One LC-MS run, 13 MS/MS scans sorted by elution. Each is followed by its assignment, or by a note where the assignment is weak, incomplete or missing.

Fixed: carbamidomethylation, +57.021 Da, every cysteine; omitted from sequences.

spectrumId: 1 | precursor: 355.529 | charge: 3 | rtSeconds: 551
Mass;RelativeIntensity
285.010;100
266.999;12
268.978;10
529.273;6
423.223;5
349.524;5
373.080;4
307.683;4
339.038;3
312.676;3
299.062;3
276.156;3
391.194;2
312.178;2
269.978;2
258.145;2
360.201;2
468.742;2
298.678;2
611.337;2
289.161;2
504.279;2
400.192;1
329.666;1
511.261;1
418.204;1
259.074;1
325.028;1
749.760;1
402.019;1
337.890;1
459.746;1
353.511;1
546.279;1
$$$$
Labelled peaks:
529.273 b4
423.223 y3
349.524 parent-H2O(3+)
312.676 b5-H2O(2+)
276.156 y2
258.145 y2-H2O
511.261 b4-H2O
459.746 b7(2+)
Candidate: ERDKIFEK [moderate, 80%]

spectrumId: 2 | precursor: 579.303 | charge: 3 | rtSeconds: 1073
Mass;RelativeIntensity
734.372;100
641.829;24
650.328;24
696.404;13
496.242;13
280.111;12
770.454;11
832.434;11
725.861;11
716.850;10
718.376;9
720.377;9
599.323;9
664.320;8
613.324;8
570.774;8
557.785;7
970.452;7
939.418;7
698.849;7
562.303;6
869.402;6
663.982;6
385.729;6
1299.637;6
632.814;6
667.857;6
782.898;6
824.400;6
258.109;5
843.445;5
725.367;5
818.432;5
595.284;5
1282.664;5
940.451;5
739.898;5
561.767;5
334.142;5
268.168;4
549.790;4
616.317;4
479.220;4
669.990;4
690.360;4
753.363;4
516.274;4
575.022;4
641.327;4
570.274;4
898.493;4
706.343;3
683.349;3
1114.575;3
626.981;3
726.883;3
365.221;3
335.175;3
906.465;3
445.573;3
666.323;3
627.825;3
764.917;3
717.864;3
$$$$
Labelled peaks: no ion series assigned
Candidate: unknown

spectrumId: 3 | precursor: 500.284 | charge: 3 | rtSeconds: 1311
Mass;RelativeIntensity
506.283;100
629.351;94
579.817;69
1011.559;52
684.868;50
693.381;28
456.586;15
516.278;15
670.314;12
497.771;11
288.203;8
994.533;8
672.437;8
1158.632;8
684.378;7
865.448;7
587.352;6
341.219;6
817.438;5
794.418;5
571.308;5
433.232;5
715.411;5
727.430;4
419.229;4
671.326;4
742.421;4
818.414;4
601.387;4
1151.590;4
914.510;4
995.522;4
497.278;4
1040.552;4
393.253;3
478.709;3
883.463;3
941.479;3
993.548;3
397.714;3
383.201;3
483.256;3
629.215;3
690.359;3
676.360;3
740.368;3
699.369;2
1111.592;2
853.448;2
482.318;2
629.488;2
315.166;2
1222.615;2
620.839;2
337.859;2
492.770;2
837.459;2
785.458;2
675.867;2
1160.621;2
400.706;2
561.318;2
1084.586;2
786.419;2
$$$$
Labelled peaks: no ion series assigned
Candidate: no reliable match

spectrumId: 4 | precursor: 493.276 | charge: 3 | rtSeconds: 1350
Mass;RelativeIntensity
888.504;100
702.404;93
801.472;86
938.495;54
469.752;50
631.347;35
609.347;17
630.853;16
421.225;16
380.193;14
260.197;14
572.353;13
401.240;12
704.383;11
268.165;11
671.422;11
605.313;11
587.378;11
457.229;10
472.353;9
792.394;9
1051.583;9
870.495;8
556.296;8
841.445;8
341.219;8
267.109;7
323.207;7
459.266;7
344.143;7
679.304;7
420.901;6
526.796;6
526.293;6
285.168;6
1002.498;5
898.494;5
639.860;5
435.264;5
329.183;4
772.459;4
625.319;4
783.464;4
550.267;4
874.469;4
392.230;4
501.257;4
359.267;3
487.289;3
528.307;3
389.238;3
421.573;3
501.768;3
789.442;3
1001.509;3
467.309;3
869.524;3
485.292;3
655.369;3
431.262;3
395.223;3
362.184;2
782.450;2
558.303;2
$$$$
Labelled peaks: no ion series assigned
Candidate: not identified

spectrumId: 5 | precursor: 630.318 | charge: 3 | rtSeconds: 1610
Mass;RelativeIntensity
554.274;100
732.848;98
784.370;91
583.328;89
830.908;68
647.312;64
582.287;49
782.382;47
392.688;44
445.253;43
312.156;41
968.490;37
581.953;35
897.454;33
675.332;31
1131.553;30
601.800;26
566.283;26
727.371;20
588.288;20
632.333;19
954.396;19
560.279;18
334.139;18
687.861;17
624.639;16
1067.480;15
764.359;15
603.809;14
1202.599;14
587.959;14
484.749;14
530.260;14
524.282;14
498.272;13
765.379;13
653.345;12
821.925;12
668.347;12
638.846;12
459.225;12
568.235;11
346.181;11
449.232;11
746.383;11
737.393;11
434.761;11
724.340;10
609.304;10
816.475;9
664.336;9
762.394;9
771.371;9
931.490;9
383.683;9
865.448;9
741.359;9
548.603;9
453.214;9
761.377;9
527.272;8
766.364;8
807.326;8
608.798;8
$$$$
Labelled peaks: no ion series assigned
Candidate: no reliable match

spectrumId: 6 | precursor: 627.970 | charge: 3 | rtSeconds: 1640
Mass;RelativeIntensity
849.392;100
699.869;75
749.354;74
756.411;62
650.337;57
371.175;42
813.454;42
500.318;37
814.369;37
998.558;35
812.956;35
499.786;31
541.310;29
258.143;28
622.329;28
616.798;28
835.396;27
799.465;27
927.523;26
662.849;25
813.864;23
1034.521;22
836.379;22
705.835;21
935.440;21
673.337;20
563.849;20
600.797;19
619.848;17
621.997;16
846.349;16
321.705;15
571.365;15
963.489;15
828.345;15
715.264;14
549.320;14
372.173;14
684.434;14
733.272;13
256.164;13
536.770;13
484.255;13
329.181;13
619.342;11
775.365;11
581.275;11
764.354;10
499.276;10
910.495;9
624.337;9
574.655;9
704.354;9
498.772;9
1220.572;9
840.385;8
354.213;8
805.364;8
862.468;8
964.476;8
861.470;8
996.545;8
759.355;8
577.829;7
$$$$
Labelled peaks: no ion series assigned
Candidate: none found

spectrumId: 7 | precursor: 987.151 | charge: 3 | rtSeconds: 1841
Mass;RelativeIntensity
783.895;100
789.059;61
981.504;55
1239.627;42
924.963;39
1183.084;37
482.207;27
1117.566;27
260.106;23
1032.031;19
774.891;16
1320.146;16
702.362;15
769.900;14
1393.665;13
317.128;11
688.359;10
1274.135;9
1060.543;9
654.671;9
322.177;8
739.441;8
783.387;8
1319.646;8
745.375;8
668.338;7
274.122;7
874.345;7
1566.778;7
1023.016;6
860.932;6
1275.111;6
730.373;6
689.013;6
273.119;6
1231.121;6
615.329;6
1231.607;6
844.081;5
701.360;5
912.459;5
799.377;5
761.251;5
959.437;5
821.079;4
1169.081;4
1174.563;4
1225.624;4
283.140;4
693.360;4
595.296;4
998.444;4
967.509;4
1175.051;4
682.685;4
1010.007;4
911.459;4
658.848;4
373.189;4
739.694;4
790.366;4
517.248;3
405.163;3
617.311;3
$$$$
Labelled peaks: no ion series assigned
Candidate: unassigned

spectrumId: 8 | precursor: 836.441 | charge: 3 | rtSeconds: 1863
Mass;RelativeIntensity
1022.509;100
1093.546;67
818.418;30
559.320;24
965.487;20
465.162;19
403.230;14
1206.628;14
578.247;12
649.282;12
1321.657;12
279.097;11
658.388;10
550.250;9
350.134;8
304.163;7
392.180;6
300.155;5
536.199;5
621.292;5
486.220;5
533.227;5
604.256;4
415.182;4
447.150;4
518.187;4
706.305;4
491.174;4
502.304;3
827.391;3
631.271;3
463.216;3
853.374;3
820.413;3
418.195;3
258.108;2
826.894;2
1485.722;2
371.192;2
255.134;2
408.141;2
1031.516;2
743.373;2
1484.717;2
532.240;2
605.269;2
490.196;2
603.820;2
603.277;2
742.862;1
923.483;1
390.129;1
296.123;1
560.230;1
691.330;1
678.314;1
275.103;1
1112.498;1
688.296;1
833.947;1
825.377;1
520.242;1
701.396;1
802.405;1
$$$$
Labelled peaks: no ion series assigned
Candidate: not identified
Part of the spectrum fits: GEYDLAGFCVGVVER/2 at m/z 835.89, with y2 304.163, b3 350.134, y3 403.230, b4 465.162, y5 559.320, b5 578.247, b6 649.282, y6 658.388, b7 706.305, y7 818.418, b8 853.374, y8 965.487, y9 1022.509, y10 1093.546, y11 1206.628, y12 1321.657, y13 1484.717

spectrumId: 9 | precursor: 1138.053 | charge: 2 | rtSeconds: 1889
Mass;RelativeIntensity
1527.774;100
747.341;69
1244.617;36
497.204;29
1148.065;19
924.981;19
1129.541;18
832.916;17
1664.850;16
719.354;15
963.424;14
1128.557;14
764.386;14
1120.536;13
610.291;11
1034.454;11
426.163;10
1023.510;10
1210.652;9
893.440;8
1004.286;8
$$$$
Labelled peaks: no ion series assigned
Candidate: not identified

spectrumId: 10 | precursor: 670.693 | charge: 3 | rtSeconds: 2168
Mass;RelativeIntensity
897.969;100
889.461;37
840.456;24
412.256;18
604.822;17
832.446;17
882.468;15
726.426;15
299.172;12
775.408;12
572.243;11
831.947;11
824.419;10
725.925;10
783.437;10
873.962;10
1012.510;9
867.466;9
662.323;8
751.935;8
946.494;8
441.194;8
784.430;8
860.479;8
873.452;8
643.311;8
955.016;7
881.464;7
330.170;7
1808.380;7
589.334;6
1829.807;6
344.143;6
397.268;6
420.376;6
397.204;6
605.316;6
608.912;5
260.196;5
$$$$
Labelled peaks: no ion series assigned
Candidate: unknown

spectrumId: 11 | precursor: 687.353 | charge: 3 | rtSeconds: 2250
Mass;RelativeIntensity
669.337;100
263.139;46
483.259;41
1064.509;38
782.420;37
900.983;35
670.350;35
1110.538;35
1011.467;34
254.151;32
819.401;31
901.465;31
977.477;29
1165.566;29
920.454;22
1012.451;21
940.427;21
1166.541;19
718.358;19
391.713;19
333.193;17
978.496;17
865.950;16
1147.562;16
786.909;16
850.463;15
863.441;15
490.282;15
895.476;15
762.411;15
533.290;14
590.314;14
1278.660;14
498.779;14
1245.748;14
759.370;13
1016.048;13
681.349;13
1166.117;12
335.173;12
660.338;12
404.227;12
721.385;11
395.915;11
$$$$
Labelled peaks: no ion series assigned
Candidate: no peptide assigned

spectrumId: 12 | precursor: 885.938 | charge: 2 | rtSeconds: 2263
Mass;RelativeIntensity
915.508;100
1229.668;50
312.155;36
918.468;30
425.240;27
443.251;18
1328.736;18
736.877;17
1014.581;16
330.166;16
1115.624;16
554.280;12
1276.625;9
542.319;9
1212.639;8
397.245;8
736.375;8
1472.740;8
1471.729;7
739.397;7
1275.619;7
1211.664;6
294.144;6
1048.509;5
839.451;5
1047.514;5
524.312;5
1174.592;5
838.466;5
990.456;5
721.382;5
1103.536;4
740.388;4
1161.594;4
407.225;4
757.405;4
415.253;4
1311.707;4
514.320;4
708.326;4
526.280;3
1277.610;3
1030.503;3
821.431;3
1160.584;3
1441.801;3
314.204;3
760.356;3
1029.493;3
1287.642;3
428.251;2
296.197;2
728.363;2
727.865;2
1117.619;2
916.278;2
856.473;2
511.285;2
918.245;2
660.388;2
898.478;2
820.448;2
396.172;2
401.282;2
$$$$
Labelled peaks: no ion series assigned
Candidate: unknown
Part of the spectrum fits: EVTLVNTVPSAMGALLR/2 at m/z 885.99, with b3 330.166, b4 443.251, b5 542.319, y6 660.388, b7 757.405, b8 856.473, y9 915.508, y10 1014.581, y11 1115.624, y12 1229.668, y13 1328.736

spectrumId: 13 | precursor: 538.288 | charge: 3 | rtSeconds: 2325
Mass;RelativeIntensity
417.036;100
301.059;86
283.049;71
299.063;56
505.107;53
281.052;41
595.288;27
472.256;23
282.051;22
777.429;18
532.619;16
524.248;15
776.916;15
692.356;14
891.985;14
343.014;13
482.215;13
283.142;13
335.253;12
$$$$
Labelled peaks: no ion series assigned
Candidate: no confident match

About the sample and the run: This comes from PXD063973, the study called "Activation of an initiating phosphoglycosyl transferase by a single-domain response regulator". Sample: Myxococcus xanthus DK 1622. The study asks how the phosphorylated single-domain response regulator EpsW activates exopolysaccharide biosynthesis in Myxococcus xanthus. It compares whole-cell proteomes of an epsW deletion mutant and wild type, and uses MiniTurbo proximity labelling (mTurbo-EpsW versus an sfGFP-mTurbo control) in wild type, difE and difD difG mutant backgrounds to find EpsW interaction partners. Experimental condition: strain: DK1622 background; material: cells. Proteolytic enzyme: trypsin. Mass spectrometer Orbitrap Exploris 480, fragmentation HCD.